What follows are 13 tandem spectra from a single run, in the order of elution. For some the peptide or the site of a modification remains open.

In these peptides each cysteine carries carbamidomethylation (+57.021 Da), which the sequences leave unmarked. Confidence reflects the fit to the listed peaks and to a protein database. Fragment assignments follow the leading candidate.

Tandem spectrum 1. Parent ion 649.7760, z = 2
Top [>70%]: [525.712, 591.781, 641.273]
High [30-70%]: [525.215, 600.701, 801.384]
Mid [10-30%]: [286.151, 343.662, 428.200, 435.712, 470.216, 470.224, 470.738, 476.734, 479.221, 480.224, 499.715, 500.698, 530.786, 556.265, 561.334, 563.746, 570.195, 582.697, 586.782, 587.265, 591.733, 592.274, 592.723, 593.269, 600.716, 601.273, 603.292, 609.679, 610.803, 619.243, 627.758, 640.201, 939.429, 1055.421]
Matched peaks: 603.292 (y5), 801.384 (y7 +PT), 1055.421 (y9 +SS[+79.9663]), 343.662 (y6-H2O^2+), 435.712 (y8-H3PO4^2+), 479.221 (y9-H3PO4^2+)
Likeliest peptide: ATASS[+79.9663]PTQQDGR [0.80] or ATAS[+79.9663]SPTQQDGR [0.10]
Species: Homo sapiens

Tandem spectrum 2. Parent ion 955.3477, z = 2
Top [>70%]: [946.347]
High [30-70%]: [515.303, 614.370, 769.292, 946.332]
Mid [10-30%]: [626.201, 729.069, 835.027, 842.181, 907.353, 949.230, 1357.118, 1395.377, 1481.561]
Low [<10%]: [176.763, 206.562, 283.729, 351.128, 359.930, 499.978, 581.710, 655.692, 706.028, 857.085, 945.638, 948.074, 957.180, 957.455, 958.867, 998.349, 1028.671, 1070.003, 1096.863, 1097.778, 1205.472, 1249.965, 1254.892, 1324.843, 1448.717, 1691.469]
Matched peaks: 515.303 (y4), 614.370 (y5 +V), 769.292 (y12^2+), 1395.377 (b11), 946.347 (precursor-H2O^2+)
Likeliest peptide: ENES[+79.9663]S[+79.9663]DSEEEVSRPR [0.25] or ENESS[+79.9663]DS[+79.9663]EEEVSRPR [0.20] or ENES[+79.9663]SDS[+79.9663]EEEVSRPR [0.10] or other [0.45]

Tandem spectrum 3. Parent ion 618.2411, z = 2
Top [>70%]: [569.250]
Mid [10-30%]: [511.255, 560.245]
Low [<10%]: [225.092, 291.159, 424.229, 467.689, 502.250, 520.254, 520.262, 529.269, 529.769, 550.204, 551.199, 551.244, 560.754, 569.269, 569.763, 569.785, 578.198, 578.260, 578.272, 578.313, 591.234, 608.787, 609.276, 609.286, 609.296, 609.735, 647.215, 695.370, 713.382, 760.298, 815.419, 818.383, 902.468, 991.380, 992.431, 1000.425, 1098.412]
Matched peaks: 578.313 (y6), 1098.412 (y10), 1000.425 (y10-H3PO4), 647.215 (b6-H3PO4), 760.298 (b7-H3PO4), 467.689 (b9-H3PO4^2+), 991.380 (b10-H3PO4), 569.250 (precursor-H3PO4^2+), 609.735 (precursor-NH3^2+)
Likeliest peptide: HS[+79.9663]SS[+79.9663]VSLSSGK [0.25] or HS[+79.9663]S[+79.9663]SVSLSSGK [0.15] or HS[+79.9663]SSVS[+79.9663]LSSGK [0.15] or HSS[+79.9663]S[+79.9663]VSLSSGK [0.15] or other [0.30]

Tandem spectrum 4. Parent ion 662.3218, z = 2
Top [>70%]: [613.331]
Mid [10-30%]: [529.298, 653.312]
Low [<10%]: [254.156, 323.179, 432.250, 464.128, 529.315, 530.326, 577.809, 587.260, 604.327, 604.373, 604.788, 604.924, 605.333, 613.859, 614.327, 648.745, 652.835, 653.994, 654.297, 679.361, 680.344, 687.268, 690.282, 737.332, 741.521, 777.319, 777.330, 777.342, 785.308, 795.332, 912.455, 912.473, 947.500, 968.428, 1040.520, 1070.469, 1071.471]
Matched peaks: 432.250 (y4), 529.298 (y5 +P), 1070.469 (y10), 254.156 (b2 +RP), 795.332 (b7), 323.179 (b3-H3PO4), 777.330 (b7-H2O), 613.331 (precursor-H3PO4^2+), 653.312 (precursor-H2O^2+)
Likeliest peptide: RPS[+79.9663]STSVPLGDK [0.50] or RPSS[+79.9663]TSVPLGDK [0.20] or RPSST[+79.9663]SVPLGDK [0.10] or RPSSTS[+79.9663]VPLGDK [0.10]
Species: Homo sapiens

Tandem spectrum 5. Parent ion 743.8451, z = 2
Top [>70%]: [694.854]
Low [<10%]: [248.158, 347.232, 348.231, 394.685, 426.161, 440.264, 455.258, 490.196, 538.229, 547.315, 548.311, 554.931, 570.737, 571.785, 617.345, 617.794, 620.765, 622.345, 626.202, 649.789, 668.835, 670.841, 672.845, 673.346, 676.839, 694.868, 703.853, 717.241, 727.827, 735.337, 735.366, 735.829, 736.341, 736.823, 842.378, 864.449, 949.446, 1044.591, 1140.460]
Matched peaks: 248.158 (y2 +TK), 347.232 (y3 +V), 547.315 (y5 +AE), 949.446 (y9), 538.229 (b4), 1140.460 (b10), 570.737 (b10^2+), 440.264 (b4-H3PO4), 694.854 (precursor-H3PO4^2+), 735.337 (precursor-NH3^2+)
Likeliest peptide: RTS[+79.9663]LSAEDAEVTK [0.60] or RT[+79.9663]SLSAEDAEVTK [0.25] or other [0.15]
Species: Homo sapiens

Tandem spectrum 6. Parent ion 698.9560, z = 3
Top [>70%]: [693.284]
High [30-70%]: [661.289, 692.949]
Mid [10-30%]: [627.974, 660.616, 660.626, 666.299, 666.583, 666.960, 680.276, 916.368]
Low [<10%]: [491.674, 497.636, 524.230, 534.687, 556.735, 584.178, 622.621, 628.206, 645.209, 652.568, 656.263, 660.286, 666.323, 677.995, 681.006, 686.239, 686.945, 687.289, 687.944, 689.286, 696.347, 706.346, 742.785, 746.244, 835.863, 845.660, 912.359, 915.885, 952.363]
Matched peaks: 656.263 (y16^3+), 912.359 (b15^2+), 952.363 (b16-NH3^2+), 666.299 (precursor-H3PO4^3+), 692.949 (precursor-H2O^3+), 693.284 (precursor-NH3^3+)
Likeliest peptide: QHCRTPSSSSTLAY[+79.9663]S[+79.9663]PR [0.25] or QHCRT[+79.9663]PSSSSTLAYS[+79.9663]PR [0.05] or other [0.70]

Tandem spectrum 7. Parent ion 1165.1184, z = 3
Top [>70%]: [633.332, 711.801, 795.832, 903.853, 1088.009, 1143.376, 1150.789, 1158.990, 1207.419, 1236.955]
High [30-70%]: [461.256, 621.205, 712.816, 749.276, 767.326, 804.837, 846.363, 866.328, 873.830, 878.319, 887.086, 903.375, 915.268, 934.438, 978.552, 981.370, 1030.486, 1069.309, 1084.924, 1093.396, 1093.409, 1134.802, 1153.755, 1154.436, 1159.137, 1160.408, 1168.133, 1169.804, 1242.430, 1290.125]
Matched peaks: 633.332 (y6), 767.326 (y15-H3PO4^2+), 795.832 (y16-H3PO4^2+), 1093.409 (y20-NH3^2+)
Likeliest peptide: EGGGDSSASSPTEEEQEQGEIGACS[+79.9663]DEGTAQEGK [0.35] or EGGGDSSASSPTEEEQEQGEIGACSDEGT[+79.9663]AQEGK [0.05] or EGGGDSSASS[+79.9663]PTEEEQEQGEIGACSDEGTAQEGK [0.05] or other [0.55]

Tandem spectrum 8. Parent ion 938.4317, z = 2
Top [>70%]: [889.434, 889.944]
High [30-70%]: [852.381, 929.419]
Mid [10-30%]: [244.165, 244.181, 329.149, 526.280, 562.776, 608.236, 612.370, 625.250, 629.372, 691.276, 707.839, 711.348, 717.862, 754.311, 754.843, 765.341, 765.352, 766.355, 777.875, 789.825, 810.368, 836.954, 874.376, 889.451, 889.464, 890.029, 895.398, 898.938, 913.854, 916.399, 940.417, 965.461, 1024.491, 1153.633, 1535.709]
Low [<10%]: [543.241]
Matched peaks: 244.165 (y2 +PK), 629.372 (y5 +RQT), 1024.491 (y8 +IS[+79.9663]D), 707.839 (y11^2+ +YQV), 765.352 (y12^2+ +D), 625.250 (b6), 852.381 (b8 +QV), 965.461 (b9 +I), 1153.633 (y10-H3PO4), 329.149 (b4-H2O), 889.434 (precursor-H3PO4^2+), 929.419 (precursor-H2O^2+)
Likeliest peptide: ASTSDYQVIS[+79.9663]DRQTPK [0.85] or other [0.15]
Modifications: phosphorylation on S10 | Formula: C75H123N22O32P | Explained intensity: 39% | Backbone bonds with an ion: 7 of 15 | Species: Homo sapiens

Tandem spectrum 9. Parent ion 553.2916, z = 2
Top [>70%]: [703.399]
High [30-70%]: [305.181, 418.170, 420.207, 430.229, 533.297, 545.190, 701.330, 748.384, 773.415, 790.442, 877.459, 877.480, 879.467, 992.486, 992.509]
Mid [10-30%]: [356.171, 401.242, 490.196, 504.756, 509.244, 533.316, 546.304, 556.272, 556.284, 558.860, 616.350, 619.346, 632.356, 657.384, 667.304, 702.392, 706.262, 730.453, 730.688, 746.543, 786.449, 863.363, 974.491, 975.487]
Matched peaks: 305.181 (y3 +TGK), 420.207 (y4 +D), 533.297 (y5 +L), 632.356 (y6 +V), 703.399 (y7 +A), 790.442 (y8 +S), 877.459 (y9 +S), 992.486 (y10 +D), 773.415 (y8-NH3), 430.229 (y9-H2O^2+), 974.491 (y10-H2O), 975.487 (y10-H2O M+1)
Likeliest peptide: LDSSAVLDTGK [0.99]
Modifications: none | Formula: C46H80N12O19 | Explained intensity: 40% | Backbone bonds with an ion: 8 of 10 | Species: Homo sapiens

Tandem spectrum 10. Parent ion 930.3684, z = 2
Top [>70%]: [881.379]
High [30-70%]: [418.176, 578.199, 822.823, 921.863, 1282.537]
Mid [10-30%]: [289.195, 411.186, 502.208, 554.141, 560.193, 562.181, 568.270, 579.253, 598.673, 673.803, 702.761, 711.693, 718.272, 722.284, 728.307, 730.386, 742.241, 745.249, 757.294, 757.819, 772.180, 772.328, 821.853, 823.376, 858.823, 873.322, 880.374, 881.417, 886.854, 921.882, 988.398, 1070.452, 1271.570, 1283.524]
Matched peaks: 728.307 (y6), 1070.452 (y9 +ENV), 1282.537 (y11 +PD), 757.294 (y13^2+ +AC), 822.823 (y14^2+ +M), 886.854 (y15^2+ +Q), 418.176 (b4), 578.199 (b5 +C), 560.193 (b5-H2O), 881.379 (precursor-H3PO4^2+), 921.863 (precursor-NH3^2+)
Likeliest peptide: SQMACPDENVS[+79.9663]SGELR [0.50] or SQMACPDENVSS[+79.9663]GELR [0.40]
Species: Homo sapiens

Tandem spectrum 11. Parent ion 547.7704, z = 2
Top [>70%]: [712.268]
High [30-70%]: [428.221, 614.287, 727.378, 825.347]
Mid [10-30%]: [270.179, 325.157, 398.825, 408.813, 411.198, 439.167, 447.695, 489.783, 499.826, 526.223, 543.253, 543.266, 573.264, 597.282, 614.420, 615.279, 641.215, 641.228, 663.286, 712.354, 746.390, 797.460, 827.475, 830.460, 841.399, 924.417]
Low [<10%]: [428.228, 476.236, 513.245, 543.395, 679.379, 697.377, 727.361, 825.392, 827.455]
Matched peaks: 439.167 (y3 +S[+79.9663]PR), 641.228 (y5 +DS), 712.268 (y6 +A), 825.347 (y7 +L), 924.417 (y8 +V), 270.179 (b3 +GLV), 428.228 (y4-H3PO4), 543.253 (y5-H3PO4), 614.287 (y6-H3PO4), 727.378 (y7-H3PO4)
Likeliest peptide: GLVLADSS[+79.9663]PR [0.85] or other [0.15]
Modifications: phosphorylation on S8 | Formula: C43H76N13O18P | Explained intensity: 46% | Backbone bonds with an ion: 5 of 9 | Species: Homo sapiens

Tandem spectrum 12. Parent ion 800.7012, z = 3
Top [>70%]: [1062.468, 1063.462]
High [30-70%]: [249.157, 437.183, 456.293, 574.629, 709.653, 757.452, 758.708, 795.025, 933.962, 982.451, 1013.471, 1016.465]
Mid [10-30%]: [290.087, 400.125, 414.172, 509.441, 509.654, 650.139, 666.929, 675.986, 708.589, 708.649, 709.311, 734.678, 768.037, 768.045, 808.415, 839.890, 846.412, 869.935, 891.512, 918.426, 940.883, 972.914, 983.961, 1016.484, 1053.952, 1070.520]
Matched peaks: 456.293 (y4), 891.512 (y8), 982.451 (y17^2+), 1062.468 (y18^2+ +C), 708.649 (y18^3+), 437.183 (b3 +YLC), 972.914 (b16^2+), 1013.471 (y18-H3PO4^2+), 1053.952 (y18-NH3^2+), 249.157 (a2), 768.037 (precursor-H3PO4^3+), 795.025 (precursor-NH3^3+)
Likeliest peptide: YLCEGTES[+79.9663]PYQTGQLHPAIR [0.30] or YLCEGTESPYQT[+79.9663]GQLHPAIR [0.20] or YLCEGTESPY[+79.9663]QTGQLHPAIR [0.05] or other [0.45]

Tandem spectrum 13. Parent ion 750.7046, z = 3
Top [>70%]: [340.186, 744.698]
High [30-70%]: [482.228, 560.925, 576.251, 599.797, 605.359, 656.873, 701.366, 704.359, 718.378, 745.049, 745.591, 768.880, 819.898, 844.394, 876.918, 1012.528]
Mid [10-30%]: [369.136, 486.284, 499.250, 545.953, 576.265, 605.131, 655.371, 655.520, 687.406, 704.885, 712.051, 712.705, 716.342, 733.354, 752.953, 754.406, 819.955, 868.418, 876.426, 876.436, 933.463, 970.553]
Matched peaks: 704.359 (y12^2+), 768.880 (y13^2+ +E), 876.426 (y15^2+ +NT), 499.250 (b4), 970.553 (y9-H3PO4), 655.371 (y12-H3PO4^2+), 1012.528 (y18-H3PO4^2+), 369.136 (b3-NH3), 482.228 (b4-NH3), 744.698 (precursor-H2O^3+), 340.186 (internal EPL)
Likeliest peptide: QEQINTEPLEDTVLS[+79.9663]PTKK [0.75] or QEQINTEPLEDTVLSPT[+79.9663]KK [0.05] or QEQINTEPLEDT[+79.9663]VLSPTKK [0.05]
Species: Homo sapiens

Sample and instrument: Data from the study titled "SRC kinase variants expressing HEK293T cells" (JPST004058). The biological material was derived from Homo sapiens. Recorded for this sample: strain: HEK293T; material: cell lysate; extract: TiO2 phosphopeptide enrichment. Protease used: trypsin.